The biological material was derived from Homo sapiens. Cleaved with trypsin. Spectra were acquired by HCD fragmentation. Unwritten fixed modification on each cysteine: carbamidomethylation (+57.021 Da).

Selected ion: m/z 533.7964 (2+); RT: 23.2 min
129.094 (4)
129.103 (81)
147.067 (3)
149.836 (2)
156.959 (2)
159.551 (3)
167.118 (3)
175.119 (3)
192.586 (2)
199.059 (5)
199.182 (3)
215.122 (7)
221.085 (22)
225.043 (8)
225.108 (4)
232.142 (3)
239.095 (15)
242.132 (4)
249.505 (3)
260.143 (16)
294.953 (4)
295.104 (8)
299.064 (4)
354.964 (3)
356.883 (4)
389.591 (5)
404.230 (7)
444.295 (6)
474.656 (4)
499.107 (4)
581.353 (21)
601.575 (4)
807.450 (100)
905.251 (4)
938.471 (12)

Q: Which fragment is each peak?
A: y1 at 175.119, y2 at 232.142, y4 at 444.295, y5 at 581.353, y7 at 807.450, y7++ at 404.230, b2 at 260.143, b2-H2O at 242.132

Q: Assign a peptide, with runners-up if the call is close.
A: KMPEHVLGR
Confidence in the match: confident, 99%

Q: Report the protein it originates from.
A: Dual specificity mitogen-activated protein kinase kinase 5 (MAP2K5, Q13163), residues 254 to 262.

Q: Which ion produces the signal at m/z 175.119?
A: It is y1 at m/z 175.119: the last residue (R), charge 1+.

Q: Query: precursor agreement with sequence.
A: From the calculated m/z, 533.7949, an error of +2.7 ppm follows.

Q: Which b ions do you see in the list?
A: b2.